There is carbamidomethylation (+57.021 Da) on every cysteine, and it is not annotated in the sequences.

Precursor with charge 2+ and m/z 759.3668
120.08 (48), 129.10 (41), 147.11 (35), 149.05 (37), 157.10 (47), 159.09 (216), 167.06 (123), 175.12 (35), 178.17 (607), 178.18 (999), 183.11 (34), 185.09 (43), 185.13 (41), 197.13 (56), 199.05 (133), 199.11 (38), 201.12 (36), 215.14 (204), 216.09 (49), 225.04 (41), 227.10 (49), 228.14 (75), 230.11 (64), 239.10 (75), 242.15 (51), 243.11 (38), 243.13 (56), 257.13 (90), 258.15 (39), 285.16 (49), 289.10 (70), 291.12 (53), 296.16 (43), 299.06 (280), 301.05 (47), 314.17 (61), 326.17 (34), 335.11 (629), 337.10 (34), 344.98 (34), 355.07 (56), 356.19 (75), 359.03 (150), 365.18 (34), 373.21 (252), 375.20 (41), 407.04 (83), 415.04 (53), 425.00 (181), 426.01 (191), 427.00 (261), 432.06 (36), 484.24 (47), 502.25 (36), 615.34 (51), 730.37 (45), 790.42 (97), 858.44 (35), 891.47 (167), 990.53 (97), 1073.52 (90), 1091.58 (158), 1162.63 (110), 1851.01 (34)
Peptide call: EITTDDIDLEPEK
Match confidence: 90%
Chemical formula: C64H104N14O28; Calculated mass: 1516.7144 Da; Precursor mass error: +3.0 ppm; Intensity explained: 13%; Measured neutral mass: 1516.719 Da; Termini: one end was not made by the enzyme; Order not fixed by the main ion series: E1-I2, D5-I7, P11-E12
Matched peaks: y1 +K (147.11) | y3 +PE (373.21) | y4 +E (502.25) | y5 +L (615.34) | y6 +D (730.37) | y9 +DDI (1073.52) | b2 +EI (243.13) | y1-H2O (129.10) | y2-H2O (258.15) | y4-H2O (484.24) | b3-H2O (326.17) | a2 (215.14)

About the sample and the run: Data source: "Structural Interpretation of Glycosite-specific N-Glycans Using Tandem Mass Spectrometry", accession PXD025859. Conditions of this sample: organism: Mus musculus; material: brain; treatment: fucosidase. The peptides result from digestion with trypsin. Mass spectrometer Orbitrap Fusion Lumos, fragmentation HCD.